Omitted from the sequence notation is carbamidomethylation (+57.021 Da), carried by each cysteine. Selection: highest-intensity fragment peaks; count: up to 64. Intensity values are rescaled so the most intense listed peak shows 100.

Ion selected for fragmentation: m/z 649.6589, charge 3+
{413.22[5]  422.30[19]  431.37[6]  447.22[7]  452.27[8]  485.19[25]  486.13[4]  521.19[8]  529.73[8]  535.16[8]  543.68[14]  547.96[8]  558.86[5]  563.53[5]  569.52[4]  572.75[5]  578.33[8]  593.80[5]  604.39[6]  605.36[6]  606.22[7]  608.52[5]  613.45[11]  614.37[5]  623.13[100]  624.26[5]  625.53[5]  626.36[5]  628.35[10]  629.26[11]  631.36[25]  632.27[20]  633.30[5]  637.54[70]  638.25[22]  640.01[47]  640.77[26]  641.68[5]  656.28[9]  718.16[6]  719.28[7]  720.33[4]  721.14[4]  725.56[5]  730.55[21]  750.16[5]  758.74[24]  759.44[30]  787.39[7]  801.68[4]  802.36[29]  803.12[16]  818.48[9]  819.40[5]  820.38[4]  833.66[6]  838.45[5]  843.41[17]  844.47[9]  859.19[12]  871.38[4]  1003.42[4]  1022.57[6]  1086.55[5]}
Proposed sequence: ETLSGWSQSKPWIGENK (99%)
Modified residues: none
Formula: C87H131N23O28
Theoretical neutral mass: 1945.9534 Da
Precursor mass error: +0.8 ppm
Source protein: Uncharacterized protein (KP509_30G063000, A0A8T2R4U5)
Residues the ladder does not order: E1-T2, Q8-K10, P11-I13, G14-K17
Peak assignments: y7++ = 422.30; y4 = 447.22; y10++ = 593.80; y11-H2O++ = 628.35; y11++ = 637.54; b6-H2O = 656.28; y12++ = 730.55; y13++ = 758.74; y14++ = 802.36; y7 = 843.41; y7 isotope = 844.47; y15++ = 859.19

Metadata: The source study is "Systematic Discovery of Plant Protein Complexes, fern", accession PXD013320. Sample organism: Ceratopteris richardii. Conditions of this sample: run type: fraction series; material: frond extract; extract: native extract, size exclusion chromatography. Enzyme: trypsin. Spectra were acquired on Orbitrap Fusion. The fragment scans are low resolution (about ±0.5 m/z).